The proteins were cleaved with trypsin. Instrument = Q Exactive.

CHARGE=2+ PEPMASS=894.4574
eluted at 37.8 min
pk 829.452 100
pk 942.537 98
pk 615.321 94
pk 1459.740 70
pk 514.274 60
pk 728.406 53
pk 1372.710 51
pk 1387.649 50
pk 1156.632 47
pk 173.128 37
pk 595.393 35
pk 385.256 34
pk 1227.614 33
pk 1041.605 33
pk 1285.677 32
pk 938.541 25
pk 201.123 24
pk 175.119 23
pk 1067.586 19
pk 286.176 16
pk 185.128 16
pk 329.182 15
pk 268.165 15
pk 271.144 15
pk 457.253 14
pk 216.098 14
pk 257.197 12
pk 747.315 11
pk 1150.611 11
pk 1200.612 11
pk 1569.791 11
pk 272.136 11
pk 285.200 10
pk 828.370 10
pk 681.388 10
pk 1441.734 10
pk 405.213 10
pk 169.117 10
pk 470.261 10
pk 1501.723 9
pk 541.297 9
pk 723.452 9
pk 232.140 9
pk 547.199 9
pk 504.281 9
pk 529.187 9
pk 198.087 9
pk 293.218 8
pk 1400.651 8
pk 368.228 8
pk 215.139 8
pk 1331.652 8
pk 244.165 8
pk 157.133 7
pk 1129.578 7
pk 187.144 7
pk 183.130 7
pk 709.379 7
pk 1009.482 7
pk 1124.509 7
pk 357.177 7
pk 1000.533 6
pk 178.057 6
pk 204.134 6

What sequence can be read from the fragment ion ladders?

The neutral mass is 1786.900 Da for the 2+ precursor at m/z 894.4574.

y ladder from the C-terminus, baseline water + proton = 19.018:
y1 175.119: +156.101 = R
y2 232.140: +57.021 = G
y4 457.253: +225.113 = tentatively P + Q, order unknown
y5 514.274: +57.021 = G
y6 615.321: +101.047 = T
y7 728.406: +113.085 = L/I
y8 829.452: +101.046 = T
y9 942.537: +113.085 = L/I
y10 1041.605: +99.068 = V
y11 1156.632: +115.027 = D
y12 1285.677: +129.045 = E
y13 1372.710: +87.033 = S
y14 1459.740: +87.030 = S
What is left from the last y ion to MH+: 328.17 = a gap, not read here

Stepping through the b ions from the N-terminus, beginning from a proton (1.007):
b2 201.123: +200.116 = tentatively L/I + S, or T + V, order unknown
b3 329.182: +128.059 = Q
b 747.315: +418.133 = a gap, not read here

So far the sequence reads [gap 200.116]QSSEDVLTLTG[gap 225.113]GR, with masses in place of the unread parts. L is written for L/I.

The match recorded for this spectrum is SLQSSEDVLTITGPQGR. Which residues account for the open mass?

SL weighs 200.116, for the gap of 200.116.
PQ weighs 225.111, for the gap of 225.113.
The peptide's calculated mass is 1786.906 Da.

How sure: high, 99%
Assigned peaks: 175.119 (y1); 232.140 (y2); 457.253 (y4); 514.274 (y5); 615.321 (y6); 728.406 (y7); 829.452 (y8); 942.537 (y9); 1041.605 (y10); 1156.632 (y11); 1285.677 (y12); 1372.710 (y13); 1459.740 (y14); 201.123 (b2); 329.182 (b3); 747.315 (b7); 1441.734 (y14-H2O); 1569.791 (y15-H2O); 828.370 (b8-H2O); 173.128 (a2); 187.144 (int. LT-CO); 198.087 (int. QS-H2O); 215.139 (int. LT); 216.098 (int. QS)